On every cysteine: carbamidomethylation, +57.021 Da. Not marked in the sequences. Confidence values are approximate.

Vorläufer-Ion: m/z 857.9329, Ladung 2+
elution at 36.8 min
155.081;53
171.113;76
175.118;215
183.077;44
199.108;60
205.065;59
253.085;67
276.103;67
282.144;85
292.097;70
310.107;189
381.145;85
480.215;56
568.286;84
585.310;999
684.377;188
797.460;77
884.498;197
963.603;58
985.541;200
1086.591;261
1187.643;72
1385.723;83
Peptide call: EAEPTTTTSLVPANQR, 99%
Modified residues: none; Elemental formula: C71H119N21O28; Calculated monoisotopic mass: 1713.8533 Da; Error: -1.2 ppm; Intensity explained: 76%; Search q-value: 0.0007; Organism: Arabidopsis thaliana; Measured neutral mass: 1713.851 Da; Order not shown by the fragments: E1-E3, P4-T5, P12-Q15
Peak identities:
- 585.310: y(5)
- 1086.591: y(10)
- 175.118: y(1)
- 985.541: y(9)
- 884.498: y(8)
- 684.377: y(6)
- 568.286: y(5)-NH3
- 1385.723: y(13)
- 797.460: y(7)
- 171.113: int. PT-CO
- 1187.643: y(11)
- 199.108: int. PT
- 183.077: b(2)-H2O

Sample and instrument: Species sampled: Arabidopsis thaliana. Sample details: material: seedlings; time: 10 days growth; medium: liquid half-strength Murashige and Skoog with 1% sucrose; extract: microsomal fraction, anti-GFP immunoprecipitation. Proteins were cut into peptides with trypsin. MS/MS on Q Exactive HF, fragmentation by HCD.